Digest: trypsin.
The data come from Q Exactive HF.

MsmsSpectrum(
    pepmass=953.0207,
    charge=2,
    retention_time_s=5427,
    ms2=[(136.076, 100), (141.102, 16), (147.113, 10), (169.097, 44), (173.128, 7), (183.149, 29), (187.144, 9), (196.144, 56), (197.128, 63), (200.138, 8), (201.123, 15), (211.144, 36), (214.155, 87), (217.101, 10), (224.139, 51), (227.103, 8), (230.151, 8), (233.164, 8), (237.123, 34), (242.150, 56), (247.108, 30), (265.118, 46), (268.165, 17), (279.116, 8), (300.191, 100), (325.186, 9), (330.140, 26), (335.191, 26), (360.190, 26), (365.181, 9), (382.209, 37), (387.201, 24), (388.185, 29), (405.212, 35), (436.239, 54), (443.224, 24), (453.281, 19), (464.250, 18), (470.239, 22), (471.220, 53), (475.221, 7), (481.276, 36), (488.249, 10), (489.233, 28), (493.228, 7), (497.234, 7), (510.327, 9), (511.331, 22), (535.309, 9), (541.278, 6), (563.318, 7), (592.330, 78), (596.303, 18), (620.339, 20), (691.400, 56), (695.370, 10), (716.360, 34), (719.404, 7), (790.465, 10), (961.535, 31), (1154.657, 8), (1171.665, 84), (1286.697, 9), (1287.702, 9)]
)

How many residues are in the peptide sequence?
Length: 18 residues.

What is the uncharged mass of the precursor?
The calculation (m/z − 1.00728) × 2 returns 1904.027 Da.

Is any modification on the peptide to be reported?
No, none to report.

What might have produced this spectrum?
QLYTLDPLGNVVGVTSTK
Confidence: confident

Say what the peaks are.
136.076 immonium Y; 147.113 y1; 173.128 internal VT-CO; 183.149 internal PL-CO; 201.123 internal VT; 211.144 internal PL; 214.155 a2; 224.139 b2-H2O; 230.151 y2-H2O; 237.123 internal YT-CO; 242.150 b2; 247.108 internal YT-H2O; 265.118 internal YT; 268.165 internal PLG; 335.191 y3; 382.209 internal PLGN; 387.201 b3-H2O; 388.185 b3-NH3; 405.212 b3; 436.239 y4; 481.276 y10^2; 488.249 b4-H2O; 489.233 b4-NH3; 493.228 internal YTLD; 535.309 y5; 592.330 y6; 691.400 y7; 716.360 b6-H2O; 790.465 y8; 961.535 y10; 1154.657 y12-NH3; 1171.665 y12; 1286.697 y13; 1287.702 y13 13C

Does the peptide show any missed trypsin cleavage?
None present.

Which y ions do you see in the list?
y1, y3, y4, y5, y6, y7, y8, y10, y12 and y13.

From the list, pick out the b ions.
b2 and b3.